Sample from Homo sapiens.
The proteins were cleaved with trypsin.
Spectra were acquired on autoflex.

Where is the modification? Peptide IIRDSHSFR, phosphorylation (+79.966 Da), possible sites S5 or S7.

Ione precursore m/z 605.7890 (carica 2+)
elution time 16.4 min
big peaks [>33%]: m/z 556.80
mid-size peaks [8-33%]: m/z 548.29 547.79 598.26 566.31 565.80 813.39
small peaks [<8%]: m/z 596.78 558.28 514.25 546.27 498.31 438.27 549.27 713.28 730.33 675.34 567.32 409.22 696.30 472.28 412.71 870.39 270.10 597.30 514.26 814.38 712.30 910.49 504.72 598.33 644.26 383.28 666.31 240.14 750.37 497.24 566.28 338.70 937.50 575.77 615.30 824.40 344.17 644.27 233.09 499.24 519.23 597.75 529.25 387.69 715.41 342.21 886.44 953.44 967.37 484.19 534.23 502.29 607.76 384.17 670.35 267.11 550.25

ion(s): y3 at 409.22 and y4 at 546.27 | fits: S5 | does not fit: S7. The modification is assigned to S5: IIRDS[Phospho]HSFR.

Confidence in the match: 99%
Ion assignments:
mz,ion
556.80,prec-H3PO4^2
596.78,prec-H2O^2
546.27,y4
498.31,b4
713.28,y5
730.33,y6-H3PO4
567.32,b5-H3PO4
409.22,y3
383.28,b3
615.30,y5-H3PO4
529.25,y4-NH3
886.44,y7-H3PO4
967.37,y7-NH3
484.19,y7-NH3^2